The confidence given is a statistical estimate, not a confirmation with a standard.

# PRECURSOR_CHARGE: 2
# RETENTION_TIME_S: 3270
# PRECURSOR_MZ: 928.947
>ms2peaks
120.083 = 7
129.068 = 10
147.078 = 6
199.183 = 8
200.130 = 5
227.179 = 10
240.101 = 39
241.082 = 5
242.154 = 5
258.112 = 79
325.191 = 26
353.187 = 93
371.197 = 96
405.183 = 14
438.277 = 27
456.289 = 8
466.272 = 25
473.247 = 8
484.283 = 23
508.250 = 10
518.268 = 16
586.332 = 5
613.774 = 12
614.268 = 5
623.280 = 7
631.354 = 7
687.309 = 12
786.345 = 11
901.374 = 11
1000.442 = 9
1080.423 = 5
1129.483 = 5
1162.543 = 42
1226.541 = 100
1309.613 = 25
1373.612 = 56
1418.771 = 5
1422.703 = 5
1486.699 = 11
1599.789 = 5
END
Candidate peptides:
* EQLIFPEVDYDM(ox)VDK (99%)
Modifications: oxidation on M12
Chemical formula: C83H125N17O29S
Share of listed intensity explained: 86%
Order not shown by the fragments: E1-Q2, M12-K15
Peaks accounted for:
F immonium 120.083
int(LI-CO) 199.183
int(LI) 227.179
b2-H2O 240.101
b2-NH3 241.082
int(QL) 242.154
b2 258.112
b3-H2O 353.187
b3 371.197
a4 456.289
b4-H2O 466.272
int(FPEV) 473.247
b4 484.283
y4 508.250
y10 2+ 613.774
y5 623.280
b5 631.354
y11 2+ 687.309
y6 786.345
y7 901.374
y8 1000.442
y9 1129.483
y10-CH4SO 1162.543
y10 1226.541
y11-CH4SO 1309.613
y11 1373.612
y12-CH4SO 1422.703
y12 1486.699
y13 1599.789

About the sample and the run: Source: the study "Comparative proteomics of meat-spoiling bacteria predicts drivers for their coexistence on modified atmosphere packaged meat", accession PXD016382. Conditions of this sample: material: bacterial cells; medium: meat simulation medium; time: exponential growth phase. Proteins were proteolysed with trypsin. MS instrument: Q Exactive HF-X | fragmentation: HCD.